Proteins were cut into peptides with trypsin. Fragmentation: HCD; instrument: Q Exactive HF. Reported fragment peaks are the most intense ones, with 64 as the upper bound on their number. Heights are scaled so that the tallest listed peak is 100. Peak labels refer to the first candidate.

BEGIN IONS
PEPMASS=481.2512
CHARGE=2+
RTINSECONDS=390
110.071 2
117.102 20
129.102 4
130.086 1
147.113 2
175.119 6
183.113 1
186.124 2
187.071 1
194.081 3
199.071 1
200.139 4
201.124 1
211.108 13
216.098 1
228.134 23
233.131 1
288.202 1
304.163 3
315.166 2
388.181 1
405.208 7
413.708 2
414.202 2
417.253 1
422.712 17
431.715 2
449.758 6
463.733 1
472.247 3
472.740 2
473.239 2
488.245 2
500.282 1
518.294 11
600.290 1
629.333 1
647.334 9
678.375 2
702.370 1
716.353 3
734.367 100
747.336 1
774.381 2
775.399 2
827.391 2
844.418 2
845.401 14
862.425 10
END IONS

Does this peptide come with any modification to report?
No reportable modification.

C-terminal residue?
Arginine, written R.

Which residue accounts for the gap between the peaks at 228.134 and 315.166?
Observed difference: 87.032. Matching residue: serine (S). Residue mass: 87.032.

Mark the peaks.
175.119 [y1], 304.163 [y2], 405.208 [y3], 518.294 [y4], 647.334 [y5], 734.367 [y6], 862.425 [y7], 431.715 [y7++], 228.134 [b2], 315.166 [b3], 388.181 [y3-NH3], 500.282 [y4-H2O], 716.353 [y6-H2O], 844.418 [y7-H2O], 845.401 [y7-NH3], 422.712 [y7-H2O++], 211.108 [b2-NH3], 200.139 [a2], 472.247 [p-H2O++], 472.740 [p-NH3++], 216.098 [int. QS], 473.239 [p-NH3++ isotope]

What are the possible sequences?
VQSELTER
Estimated confidence: secure